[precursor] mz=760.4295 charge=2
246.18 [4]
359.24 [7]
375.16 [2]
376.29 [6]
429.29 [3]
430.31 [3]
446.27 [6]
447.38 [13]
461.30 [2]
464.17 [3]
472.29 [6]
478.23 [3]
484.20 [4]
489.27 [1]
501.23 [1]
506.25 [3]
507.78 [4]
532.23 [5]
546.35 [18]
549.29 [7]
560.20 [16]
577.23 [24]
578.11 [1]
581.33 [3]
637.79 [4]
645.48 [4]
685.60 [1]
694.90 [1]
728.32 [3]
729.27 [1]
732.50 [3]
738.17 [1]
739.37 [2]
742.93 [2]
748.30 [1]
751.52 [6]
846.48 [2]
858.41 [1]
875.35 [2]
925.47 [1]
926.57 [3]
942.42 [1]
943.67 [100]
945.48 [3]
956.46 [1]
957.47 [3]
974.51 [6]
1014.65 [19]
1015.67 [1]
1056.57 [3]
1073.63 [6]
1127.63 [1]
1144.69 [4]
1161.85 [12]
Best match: MNIFAPNSVVAK(tmt)
Posterior probability: 99%
PTMs: a TMT 6/10/11-plex tag on K12
Elemental formula: C66[13C]4H115N16[15N]O18S
Calculated mass: 1518.8431 Da
Share of listed intensity explained: 84%
Bond coverage: 10 of 11
From protein: 60S ribosomal protein L18a (PAPYR_6973, A0ABQ8UL49)
Position in protein: 25-36
Residues the ladder does not order: M1-N2
Fragment matches:
ion	m/z
b2	246.18
b3	359.24
y1	376.29
y2-H2O	429.29
y2	447.38
y7 2+	472.29
a4	478.23
b4-NH3	489.27
b4	506.25
y8 2+	507.78
y3	546.35
a5	549.29
b5-NH3	560.20
b5	577.23
b5 isotope	578.11
y9 2+	581.33
y4	645.48
y5	732.50
parent-H2O 2+	751.52
y6	846.48
y7-NH3	926.57
y7	943.67
b9-NH3	957.47
b9	974.51
y8	1014.65
y8 isotope	1015.67
b10-NH3	1056.57
b10	1073.63
y9	1161.85

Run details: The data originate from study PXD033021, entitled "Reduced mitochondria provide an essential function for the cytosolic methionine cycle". The origin of the sample is Paratrimastix pyriformis. Conditions of this sample: material: cells; tmt channels: differential centrifugation subcellular fractions (LOPIT). Digestion of the proteins employed trypsin. Peptides were fragmented with CID and the spectra were recorded on Orbitrap Fusion. Fragments were measured at unit resolution, so match them within 0.5 m/z.